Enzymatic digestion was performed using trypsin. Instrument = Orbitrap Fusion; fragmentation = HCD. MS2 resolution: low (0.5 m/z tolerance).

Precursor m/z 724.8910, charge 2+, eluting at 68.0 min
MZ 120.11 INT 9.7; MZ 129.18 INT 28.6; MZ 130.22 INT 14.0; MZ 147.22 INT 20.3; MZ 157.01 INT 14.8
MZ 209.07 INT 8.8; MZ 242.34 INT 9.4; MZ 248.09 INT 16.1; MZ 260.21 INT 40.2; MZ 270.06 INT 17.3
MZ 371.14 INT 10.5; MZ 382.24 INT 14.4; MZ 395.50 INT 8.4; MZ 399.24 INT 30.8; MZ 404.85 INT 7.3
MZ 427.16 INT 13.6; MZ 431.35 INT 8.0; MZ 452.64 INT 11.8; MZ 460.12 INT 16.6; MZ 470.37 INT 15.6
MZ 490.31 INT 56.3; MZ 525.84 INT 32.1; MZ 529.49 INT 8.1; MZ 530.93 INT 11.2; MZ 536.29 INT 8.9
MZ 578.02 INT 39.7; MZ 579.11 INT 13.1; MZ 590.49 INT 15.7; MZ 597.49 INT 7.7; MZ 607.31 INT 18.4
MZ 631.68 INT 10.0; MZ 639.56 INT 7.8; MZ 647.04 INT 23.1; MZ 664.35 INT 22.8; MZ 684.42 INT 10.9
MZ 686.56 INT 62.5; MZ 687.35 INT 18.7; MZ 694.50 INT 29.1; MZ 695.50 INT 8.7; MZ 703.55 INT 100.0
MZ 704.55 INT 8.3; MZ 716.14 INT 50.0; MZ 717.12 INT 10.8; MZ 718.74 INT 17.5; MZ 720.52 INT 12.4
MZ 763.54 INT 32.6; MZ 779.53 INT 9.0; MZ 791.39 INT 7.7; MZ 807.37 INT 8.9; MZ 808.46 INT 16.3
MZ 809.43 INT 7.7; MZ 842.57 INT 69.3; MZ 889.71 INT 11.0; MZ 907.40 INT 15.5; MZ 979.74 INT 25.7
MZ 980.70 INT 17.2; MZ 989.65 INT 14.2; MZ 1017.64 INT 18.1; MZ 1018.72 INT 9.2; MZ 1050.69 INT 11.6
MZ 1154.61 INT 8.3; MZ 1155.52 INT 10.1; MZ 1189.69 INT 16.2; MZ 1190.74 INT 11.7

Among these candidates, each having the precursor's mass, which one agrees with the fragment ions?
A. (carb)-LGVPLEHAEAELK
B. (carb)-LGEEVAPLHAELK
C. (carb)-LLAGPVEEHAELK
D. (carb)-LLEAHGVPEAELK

D. Matched b and y ions stand at 10 for A, 10 for B, 12 for C and 22 for D.

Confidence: 85%
Peak assignments: 129.18 = a1 or y1-H2O | 147.22 = y1 | 157.01 = b1 | 242.34 = a2 or y2-H2O | 260.21 = y2 | 270.06 = b2 | 371.14 = a3 or y3-H2O | 399.24 = b3 | 460.12 = y4 | 470.37 = b4 | 490.31 = y9²⁺ | 525.84 = y10²⁺ | 590.49 = y11²⁺ | 607.31 = b5 | 647.04 = y12²⁺ | 664.35 = b6 | 686.56 = y6 | 716.14 = prec-H2O²⁺ | 763.54 = b7 | 842.57 = y8 | 979.74 = y9 | 980.70 = y9 M+1 | 989.65 = b9 | 1050.69 = y10 | 1189.69 = b11 | 1190.74 = b11 M+1